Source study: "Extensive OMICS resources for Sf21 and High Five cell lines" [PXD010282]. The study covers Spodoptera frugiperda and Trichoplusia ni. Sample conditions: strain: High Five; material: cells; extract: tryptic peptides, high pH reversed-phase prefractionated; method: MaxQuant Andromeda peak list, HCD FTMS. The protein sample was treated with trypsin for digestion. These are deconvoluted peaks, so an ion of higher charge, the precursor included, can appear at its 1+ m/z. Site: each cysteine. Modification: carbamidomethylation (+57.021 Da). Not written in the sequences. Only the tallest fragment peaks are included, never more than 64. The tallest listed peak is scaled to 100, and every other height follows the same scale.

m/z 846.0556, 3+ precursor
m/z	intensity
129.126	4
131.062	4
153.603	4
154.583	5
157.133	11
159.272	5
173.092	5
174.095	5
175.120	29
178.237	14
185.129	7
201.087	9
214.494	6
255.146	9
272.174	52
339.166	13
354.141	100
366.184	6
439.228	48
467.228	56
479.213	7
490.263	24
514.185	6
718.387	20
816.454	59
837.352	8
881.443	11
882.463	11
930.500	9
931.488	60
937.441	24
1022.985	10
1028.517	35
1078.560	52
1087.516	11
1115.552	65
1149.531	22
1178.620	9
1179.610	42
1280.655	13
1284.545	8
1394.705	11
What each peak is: 175.120 y1; 272.174 y2; 718.387 y6; 881.443 y7; 1028.517 y8; 1115.552 y9; 201.087 b2; 1284.545 b12; 255.146 y2-NH3; 937.441 b9-CH4SO; 173.092 a2
Possible peptides:
  EAVEGM[Oxidation]RPDPDAHSFYFAVEPR (high)
Mods: oxidation on M6
Chemical formula: C112H162N30O36S
Calculated monoisotopic mass: 2535.1489 Da
Intensity explained: 29%
Backbone bonds with an ion: 8 of 21
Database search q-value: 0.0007
Observed mass: 2535.145 Da
Residues the ladder does not order: E1-A2, V3-A12, F17-E20